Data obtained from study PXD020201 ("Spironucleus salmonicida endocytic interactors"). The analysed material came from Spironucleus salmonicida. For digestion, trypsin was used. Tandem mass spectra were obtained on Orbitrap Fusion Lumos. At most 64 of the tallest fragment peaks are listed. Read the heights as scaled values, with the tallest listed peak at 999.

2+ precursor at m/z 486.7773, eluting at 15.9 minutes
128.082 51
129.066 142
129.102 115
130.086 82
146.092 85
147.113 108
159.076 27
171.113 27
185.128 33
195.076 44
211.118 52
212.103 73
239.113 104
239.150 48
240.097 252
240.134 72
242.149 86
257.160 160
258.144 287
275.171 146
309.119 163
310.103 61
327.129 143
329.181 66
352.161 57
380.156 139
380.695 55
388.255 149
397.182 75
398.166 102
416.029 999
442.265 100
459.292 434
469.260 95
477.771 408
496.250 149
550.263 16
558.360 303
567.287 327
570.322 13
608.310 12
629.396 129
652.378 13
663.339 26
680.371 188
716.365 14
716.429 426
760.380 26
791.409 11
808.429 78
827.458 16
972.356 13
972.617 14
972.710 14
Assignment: QQSAVALQK [99%]
Modified residues: none | Intensity explained: 66% | Protein: Tetratricopeptide repeat protein 21A/21B C-terminal ARM domain-containing protein (SS50377_16177, V6LH63) | Position in protein: 1242-1250 | Measured neutral mass: 971.540 Da
Marked peaks:
mz,ion
129.10,y1-H2O
130.09,y1-NH3
147.11,y1
159.08,internal-SA
171.11,internal-AV
185.13,internal-AL
239.11,b2-H2O
240.10,b2-NH3
242.15,internal-LQ
257.16,y2-H2O
258.14,y2-NH3
275.17,y2
327.13,b3-NH3
329.18,internal-SAVA
388.26,y3
397.18,b4-H2O
398.17,b4-NH3
442.27,y4-NH3
459.29,y4
477.77,precursor-H2O 2+
496.25,b5-H2O
558.36,y5
567.29,b6-H2O
629.40,y6
680.37,b7-H2O
716.43,y7
808.43,b8-H2O
827.46,y8-NH3